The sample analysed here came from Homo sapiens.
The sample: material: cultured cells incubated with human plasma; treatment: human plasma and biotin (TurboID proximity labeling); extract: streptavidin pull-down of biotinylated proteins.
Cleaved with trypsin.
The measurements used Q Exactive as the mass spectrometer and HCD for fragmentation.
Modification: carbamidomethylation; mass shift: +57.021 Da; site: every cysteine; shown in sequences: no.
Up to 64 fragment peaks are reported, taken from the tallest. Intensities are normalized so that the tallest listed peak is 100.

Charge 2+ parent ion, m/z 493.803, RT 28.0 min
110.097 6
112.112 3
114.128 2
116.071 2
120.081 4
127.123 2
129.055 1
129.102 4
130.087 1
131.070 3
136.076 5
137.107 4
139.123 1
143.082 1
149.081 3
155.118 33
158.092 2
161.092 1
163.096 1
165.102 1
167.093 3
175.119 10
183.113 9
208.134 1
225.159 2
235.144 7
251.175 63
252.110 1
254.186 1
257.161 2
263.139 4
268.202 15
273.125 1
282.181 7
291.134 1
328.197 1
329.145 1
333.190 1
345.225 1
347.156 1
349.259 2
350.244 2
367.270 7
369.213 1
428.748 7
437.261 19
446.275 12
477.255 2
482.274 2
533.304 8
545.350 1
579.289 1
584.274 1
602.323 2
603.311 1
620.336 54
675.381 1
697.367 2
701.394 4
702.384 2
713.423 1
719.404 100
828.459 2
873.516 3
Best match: not identified